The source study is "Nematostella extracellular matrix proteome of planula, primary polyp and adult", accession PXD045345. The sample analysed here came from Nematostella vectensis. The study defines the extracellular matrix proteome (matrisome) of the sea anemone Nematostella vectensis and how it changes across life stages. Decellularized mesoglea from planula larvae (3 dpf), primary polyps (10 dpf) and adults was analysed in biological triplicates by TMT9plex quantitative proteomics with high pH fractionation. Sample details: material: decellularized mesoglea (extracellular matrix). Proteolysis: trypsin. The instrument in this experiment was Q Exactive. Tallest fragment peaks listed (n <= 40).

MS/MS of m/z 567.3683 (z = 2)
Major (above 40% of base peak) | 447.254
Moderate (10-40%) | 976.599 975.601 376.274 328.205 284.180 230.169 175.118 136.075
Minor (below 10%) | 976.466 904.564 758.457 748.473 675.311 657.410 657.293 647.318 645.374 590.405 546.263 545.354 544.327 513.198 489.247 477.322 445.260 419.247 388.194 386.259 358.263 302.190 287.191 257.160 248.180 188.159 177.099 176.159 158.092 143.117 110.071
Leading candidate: [+229.1629]-GSAVLTK[+229.1629]
How sure: strong
Also possible: none
PTMs: a TMT 6/10/11-plex tag on the N-terminus and a TMT 6/10/11-plex tag on K7; Calculated mass: 1132.7222 Da; Precursor error: -0.1 ppm; Cleavages seen: 5 of 6; Source protein: Integrin alpha-2 domain-containing protein (NEMVEDRAFT_v1g196726, A7RG71); Position in protein: 534-540; Protein's organism: Nematostella vectensis; Precursor neutral mass: 1132.722 Da; Order not shown by the fragments: S2-A3
Ions assigned: 230.169 (whole tag), 376.274 (y(1)), 544.327 (b(4)), 287.191 (b(1)), 477.322 (y(2)), 657.410 (b(5)), 358.263 (y(1)-H2O), 758.457 (b(6)), 590.405 (y(3)), 445.260 (b(3))